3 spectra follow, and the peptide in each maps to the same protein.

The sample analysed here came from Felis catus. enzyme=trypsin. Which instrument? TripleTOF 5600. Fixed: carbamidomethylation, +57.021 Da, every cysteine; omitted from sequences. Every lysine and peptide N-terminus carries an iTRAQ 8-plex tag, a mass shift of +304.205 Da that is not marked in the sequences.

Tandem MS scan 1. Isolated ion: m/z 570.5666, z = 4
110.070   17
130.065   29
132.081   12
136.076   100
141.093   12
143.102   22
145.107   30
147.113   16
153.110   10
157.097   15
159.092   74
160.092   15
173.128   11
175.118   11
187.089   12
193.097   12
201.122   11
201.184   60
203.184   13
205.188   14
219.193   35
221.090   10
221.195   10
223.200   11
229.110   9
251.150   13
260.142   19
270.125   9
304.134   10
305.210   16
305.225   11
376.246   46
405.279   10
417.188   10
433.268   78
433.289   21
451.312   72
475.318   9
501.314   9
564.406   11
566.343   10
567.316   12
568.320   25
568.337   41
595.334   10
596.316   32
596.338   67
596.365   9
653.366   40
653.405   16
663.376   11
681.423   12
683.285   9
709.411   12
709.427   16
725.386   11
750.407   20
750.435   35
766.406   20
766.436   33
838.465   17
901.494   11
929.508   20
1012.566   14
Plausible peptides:
1) AGYLGYTVTWLPSDK: 99%
Interpreted peaks:
110.070   17 ?
130.065   29 ?
132.081   12 ?
136.076   100 Imm-Y
141.093   12 ?
143.102   22 ?
145.107   30 ?
147.113   16 ?
153.110   10 ?
157.097   15 ?
159.092   74 Imm-W
160.092   15 ?
173.128   11 internal TV-CO
175.118   11 ?
187.089   12 ?
193.097   12 internal GY-CO
201.122   11 internal TV
201.184   60 ?
203.184   13 ?
205.188   14 ?
219.193   35 ?
221.090   10 internal GY
221.195   10 ?
223.200   11 ?
229.110   9 ?
251.150   13 ?
260.142   19 ?
270.125   9 ?
304.134   10 ?
305.210   16 cleaved tag
305.225   11 ?
376.246   46 b1
405.279   10 a2
417.188   10 ?
433.268   78 b2
433.289   21 ?
451.312   72 y1
475.318   9 ?
501.314   9 ?
564.406   11 ?
566.343   10 y2
567.316   12 y7-NH3²⁺
568.320   25 ?
568.337   41 a3
595.334   10 ?
596.316   32 ?
596.338   67 b3
596.365   9 ?
653.366   40 y3
653.405   16 ?
663.376   11 ?
681.423   12 a4
683.285   9 ?
709.411   12 b4
709.427   16 ?
725.386   11 ?
750.407   20 ?
750.435   35 y4
766.406   20 ?
766.436   33 b5
838.465   17 ?
901.494   11 ?
929.508   20 b6
1012.566   14 ?

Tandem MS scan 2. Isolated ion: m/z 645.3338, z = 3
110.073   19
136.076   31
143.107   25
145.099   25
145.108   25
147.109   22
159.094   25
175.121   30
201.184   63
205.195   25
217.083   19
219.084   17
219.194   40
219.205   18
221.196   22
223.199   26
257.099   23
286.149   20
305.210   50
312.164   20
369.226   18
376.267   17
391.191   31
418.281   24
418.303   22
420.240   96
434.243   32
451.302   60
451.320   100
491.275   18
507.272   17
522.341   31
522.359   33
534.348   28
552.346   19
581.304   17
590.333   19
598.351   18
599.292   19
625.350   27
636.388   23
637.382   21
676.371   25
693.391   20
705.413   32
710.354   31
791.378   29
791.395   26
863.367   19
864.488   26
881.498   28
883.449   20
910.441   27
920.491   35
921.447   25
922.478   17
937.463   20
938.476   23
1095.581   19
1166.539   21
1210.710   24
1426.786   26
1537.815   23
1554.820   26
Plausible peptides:
1) DWAGGFLDMDAK: 99%
Interpreted peaks:
110.073   19 ?
136.076   31 ?
143.107   25 ?
145.099   25 ?
145.108   25 ?
147.109   22 ?
159.094   25 Imm-W
175.121   30 ?
201.184   63 ?
205.195   25 ?
217.083   19 ?
219.084   17 ?
219.194   40 ?
219.205   18 ?
221.196   22 ?
223.199   26 ?
257.099   23 ?
286.149   20 ?
305.210   50 ?
312.164   20 ?
369.226   18 ?
376.267   17 ?
391.191   31 ?
418.281   24 ?
418.303   22 ?
420.240   96 b1
434.243   32 ?
451.302   60 ?
451.320   100 y1
491.275   18 ?
507.272   17 ?
522.341   31 ?
522.359   33 y2
534.348   28 ?
552.346   19 ?
581.304   17 ?
590.333   19 ?
598.351   18 ?
599.292   19 ?
625.350   27 ?
636.388   23 ?
637.382   21 y3
676.371   25 ?
693.391   20 ?
705.413   32 ?
710.354   31 ?
791.378   29 ?
791.395   26 b5
863.367   19 ?
864.488   26 ?
881.498   28 ?
883.449   20 y5
910.441   27 ?
920.491   35 ?
921.447   25 ?
922.478   17 ?
937.463   20 ?
938.476   23 b6
1095.581   19 ?
1166.539   21 ?
1210.710   24 ?
1426.786   26 ?
1537.815   23 ?
1554.820   26 ?

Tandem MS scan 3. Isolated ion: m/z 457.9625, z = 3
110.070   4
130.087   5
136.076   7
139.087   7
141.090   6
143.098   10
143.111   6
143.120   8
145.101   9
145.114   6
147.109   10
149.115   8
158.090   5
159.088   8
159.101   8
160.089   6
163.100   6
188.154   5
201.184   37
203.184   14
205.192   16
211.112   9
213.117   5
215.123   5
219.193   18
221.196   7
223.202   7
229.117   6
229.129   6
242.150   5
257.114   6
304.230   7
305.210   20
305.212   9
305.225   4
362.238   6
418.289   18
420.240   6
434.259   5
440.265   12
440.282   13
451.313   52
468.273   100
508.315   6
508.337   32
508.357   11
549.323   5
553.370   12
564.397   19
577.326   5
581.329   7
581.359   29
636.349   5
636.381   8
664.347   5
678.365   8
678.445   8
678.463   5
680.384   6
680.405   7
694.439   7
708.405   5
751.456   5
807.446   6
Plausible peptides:
1) YIIGIGK: 98%
Interpreted peaks:
110.070   4 ?
130.087   5 ?
136.076   7 Imm-Y
139.087   7 ?
141.090   6 ?
143.098   10 ?
143.111   6 ?
143.120   8 ?
145.101   9 ?
145.114   6 ?
147.109   10 ?
149.115   8 ?
158.090   5 ?
159.088   8 ?
159.101   8 ?
160.089   6 ?
163.100   6 ?
188.154   5 ?
201.184   37 ?
203.184   14 ?
205.192   16 ?
211.112   9 ?
213.117   5 ?
215.123   5 ?
219.193   18 ?
221.196   7 ?
223.202   7 ?
229.117   6 ?
229.129   6 ?
242.150   5 ?
257.114   6 ?
304.230   7 ?
305.210   20 cleaved tag
305.212   9 ?
305.225   4 ?
362.238   6 ?
418.289   18 ?
420.240   6 ?
434.259   5 ?
440.265   12 ?
440.282   13 a1
451.313   52 y1
468.273   100 b1
508.315   6 ?
508.337   32 y2
508.357   11 ?
549.323   5 ?
553.370   12 a2
564.397   19 ?
577.326   5 ?
581.329   7 ?
581.359   29 b2
636.349   5 ?
636.381   8 ?
664.347   5 ?
678.365   8 ?
678.445   8 y4
678.463   5 ?
680.384   6 ?
680.405   7 ?
694.439   7 b3
708.405   5 ?
751.456   5 b4
807.446   6 ?

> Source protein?
VWFA domain-containing protein (ITGAL, A0ABI8A8D3).

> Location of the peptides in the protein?
YIIGIGK (281-287), DWAGGFLDMDAK (371-382), AGYLGYTVTWLPSDK (400-414).

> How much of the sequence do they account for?
Residue count: 34 covered of 1214 total (3%).